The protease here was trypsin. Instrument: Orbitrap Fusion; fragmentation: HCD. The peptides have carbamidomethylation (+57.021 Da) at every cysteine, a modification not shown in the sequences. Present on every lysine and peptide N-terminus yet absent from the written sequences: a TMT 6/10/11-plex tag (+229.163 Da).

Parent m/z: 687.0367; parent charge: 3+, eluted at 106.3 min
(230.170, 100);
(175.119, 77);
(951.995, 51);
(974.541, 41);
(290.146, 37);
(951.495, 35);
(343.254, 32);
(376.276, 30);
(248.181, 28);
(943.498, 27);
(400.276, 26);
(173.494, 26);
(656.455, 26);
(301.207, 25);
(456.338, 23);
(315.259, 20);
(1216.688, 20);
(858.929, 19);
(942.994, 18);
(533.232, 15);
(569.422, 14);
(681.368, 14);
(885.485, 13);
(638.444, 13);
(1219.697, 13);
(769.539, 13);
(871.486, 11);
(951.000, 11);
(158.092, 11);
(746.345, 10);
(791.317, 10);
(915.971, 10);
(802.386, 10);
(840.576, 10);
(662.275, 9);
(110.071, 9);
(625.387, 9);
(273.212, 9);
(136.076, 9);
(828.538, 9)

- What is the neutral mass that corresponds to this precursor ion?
  Computed: 2058.088 Da. Method: (m/z − 1.00728) × 3.

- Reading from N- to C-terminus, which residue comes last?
  Arginine, written R.

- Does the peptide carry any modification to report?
  No.

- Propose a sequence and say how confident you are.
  {"ILISLATGNREEGGEDR": "99%"}

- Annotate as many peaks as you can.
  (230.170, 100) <intact tag>;
(175.119, 77) <y1>;
(951.995, 51) <none>;
(974.541, 41) <none>;
(290.146, 37) <y2>;
(951.495, 35) <none>;
(343.254, 32) <b1>;
(376.276, 30) <none>;
(248.181, 28) <none>;
(943.498, 27) <b16²⁺ isotope>;
(400.276, 26) <none>;
(173.494, 26) <none>;
(656.455, 26) <b4>;
(301.207, 25) <none>;
(456.338, 23) <b2>;
(315.259, 20) <a1>;
(1216.688, 20) <none>;
(858.929, 19) <y16²⁺>;
(942.994, 18) <b16²⁺>;
(533.232, 15) <y5>;
(569.422, 14) <b3>;
(681.368, 14) <precursor-NH3³⁺>;
(885.485, 13) <b15²⁺>;
(638.444, 13) <b4-H2O>;
(1219.697, 13) <none>;
(769.539, 13) <b5>;
(871.486, 11) <none>;
(951.000, 11) <none>;
(158.092, 11) <y1-NH3>;
(746.345, 10) <none>;
(791.317, 10) <y7>;
(915.971, 10) <none>;
(802.386, 10) <y15²⁺>;
(840.576, 10) <b6>;
(662.275, 9) <y6>;
(110.071, 9) <none>;
(625.387, 9) <none>;
(273.212, 9) <none>;
(136.076, 9) <none>;
(828.538, 9) <none>

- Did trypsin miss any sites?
  1, on the C-terminal side of R10.

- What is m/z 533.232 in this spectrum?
  Ion: y5. m/z: 533.232. Corresponds to the last 5 residues (GGEDR), charge 1+.